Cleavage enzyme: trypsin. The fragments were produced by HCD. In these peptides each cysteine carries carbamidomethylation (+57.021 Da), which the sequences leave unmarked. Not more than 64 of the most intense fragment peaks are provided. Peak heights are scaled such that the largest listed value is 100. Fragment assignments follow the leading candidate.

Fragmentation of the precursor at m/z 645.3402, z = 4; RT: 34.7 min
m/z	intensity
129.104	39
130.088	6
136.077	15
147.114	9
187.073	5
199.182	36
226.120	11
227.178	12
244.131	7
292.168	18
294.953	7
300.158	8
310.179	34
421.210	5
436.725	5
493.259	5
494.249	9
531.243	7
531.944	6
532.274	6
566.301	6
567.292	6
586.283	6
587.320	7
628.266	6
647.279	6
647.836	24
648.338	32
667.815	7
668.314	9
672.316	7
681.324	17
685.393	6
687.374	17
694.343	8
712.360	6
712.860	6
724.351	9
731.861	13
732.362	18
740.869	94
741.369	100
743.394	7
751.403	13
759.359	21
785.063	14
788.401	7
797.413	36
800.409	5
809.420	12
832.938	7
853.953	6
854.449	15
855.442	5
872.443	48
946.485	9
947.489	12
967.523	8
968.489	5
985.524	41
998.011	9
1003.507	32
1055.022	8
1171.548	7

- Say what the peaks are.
  y1 = 147.114, y2 = 310.179, y5 = 681.324, y6 = 809.420, y7 = 946.485, y8 = 1003.507, y9^2 = 566.301, y10^2 = 647.836, y11^2 = 712.360, y12^2 = 740.869, y12^3 = 494.249, y13^2 = 797.413, y13^3 = 531.944, y14^2 = 853.953, y18^2 = 1055.022, b2 = 227.178, b7 = 743.394, b8 = 872.443, b8^2 = 436.725, b9 = 985.524, y1-H2O = 129.104, y1-NH3 = 130.088, y2-H2O = 292.168, y3-H2O = 421.210, y12-H2O^2 = 731.861, y12-NH3^2 = 732.362, y13-H2O^2 = 788.401, b9-H2O = 967.523, b9-NH3 = 968.489, b18-NH3^2 = 998.011, a2 = 199.182, internal GE = 187.073, internal DK = 244.131, internal GEL = 300.158, Y immonium = 136.077, y13^3 13C = 532.274, y10^2 13C = 648.338, y11^2 13C = 712.860, y12^2 13C = 741.369

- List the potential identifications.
  LLDKDTGELLGEYKGHKNQEYK (prob. 0.99)

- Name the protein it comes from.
  WD repeat domain-containing protein 83 (WDR83, Q9BRX9), residues 217 to 238.